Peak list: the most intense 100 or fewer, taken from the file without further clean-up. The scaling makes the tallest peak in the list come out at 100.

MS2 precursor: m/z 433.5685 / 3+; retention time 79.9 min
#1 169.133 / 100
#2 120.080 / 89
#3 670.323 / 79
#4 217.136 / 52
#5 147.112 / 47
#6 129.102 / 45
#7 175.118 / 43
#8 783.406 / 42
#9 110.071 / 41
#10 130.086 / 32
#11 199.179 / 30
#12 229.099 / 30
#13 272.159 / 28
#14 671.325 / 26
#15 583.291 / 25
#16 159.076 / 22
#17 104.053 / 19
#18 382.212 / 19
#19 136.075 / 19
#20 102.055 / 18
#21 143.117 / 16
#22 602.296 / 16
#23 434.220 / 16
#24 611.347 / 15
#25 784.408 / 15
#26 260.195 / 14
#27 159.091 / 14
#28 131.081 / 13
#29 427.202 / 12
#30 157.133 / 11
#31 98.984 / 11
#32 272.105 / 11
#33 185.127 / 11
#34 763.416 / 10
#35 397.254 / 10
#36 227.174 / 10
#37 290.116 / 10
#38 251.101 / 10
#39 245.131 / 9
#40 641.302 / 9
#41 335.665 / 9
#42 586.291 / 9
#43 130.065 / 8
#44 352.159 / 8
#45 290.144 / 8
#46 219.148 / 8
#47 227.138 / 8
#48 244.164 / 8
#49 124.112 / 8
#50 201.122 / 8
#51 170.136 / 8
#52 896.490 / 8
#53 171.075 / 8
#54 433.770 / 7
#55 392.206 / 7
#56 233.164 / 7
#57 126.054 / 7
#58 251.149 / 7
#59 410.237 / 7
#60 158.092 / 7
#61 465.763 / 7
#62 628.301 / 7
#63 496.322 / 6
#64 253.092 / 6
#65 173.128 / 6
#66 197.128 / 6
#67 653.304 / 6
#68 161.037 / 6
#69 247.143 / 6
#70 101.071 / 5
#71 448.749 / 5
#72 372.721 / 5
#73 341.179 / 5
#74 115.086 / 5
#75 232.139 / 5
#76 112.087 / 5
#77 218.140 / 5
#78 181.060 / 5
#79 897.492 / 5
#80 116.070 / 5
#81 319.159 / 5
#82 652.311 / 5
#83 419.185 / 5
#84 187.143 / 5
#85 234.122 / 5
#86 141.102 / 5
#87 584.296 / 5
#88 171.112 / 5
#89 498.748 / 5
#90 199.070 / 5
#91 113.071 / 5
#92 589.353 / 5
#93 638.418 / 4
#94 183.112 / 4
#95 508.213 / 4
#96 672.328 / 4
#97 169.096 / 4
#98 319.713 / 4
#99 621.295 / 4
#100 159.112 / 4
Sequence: LMSALLSGVHDR
Certainty: near certain, 99%
Other possibilities: none in contention
Precursor error: +1.9 ppm
Intensity explained: 35%
Cleavages seen: 8 of 11
From protein: Ecm29 proteasome adaptor and scaffold (ECPAS, A0A671YEI5)
Location: 1391-1402
Taxon: Sparus aurata
Order not shown by the fragments: L1-M2, S3-A4, G8-V9
Interpreted peaks: [(104.053, "Imm-M"), (110.071, "Imm-H"), (112.087, "Imm-R-NH3"), (158.092, "y(1)-NH3"), (175.118, "y(1)"), (217.136, "a(2)"), (218.140, "a(2)+i"), (245.131, "b(2)"), (272.105, "MSA-H2O internal"), (272.159, "SAL internal"), (290.116, "MSA internal"), (290.144, "y(2)"), (335.665, "y(6)²⁺"), (352.159, "VHD internal"), (392.206, "y(7)²⁺"), (427.202, "y(3)"), (448.749, "y(8)²⁺"), (583.291, "y(5)"), (584.296, "y(5)+i"), (652.311, "y(6)-H2O"), (670.323, "y(6)"), (671.325, "y(6)+i"), (672.328, "y(6)+2i"), (783.406, "y(7)"), (784.408, "y(7)+i"), (896.490, "y(8)"), (897.492, "y(8)+i")]

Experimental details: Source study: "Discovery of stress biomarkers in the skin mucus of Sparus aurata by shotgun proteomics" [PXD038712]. Sampled organism(s): Sparus aurata. Conditions of this sample: material: skin mucus; treatment: hypoxia. Protease used: trypsin. Instrument = Q Exactive.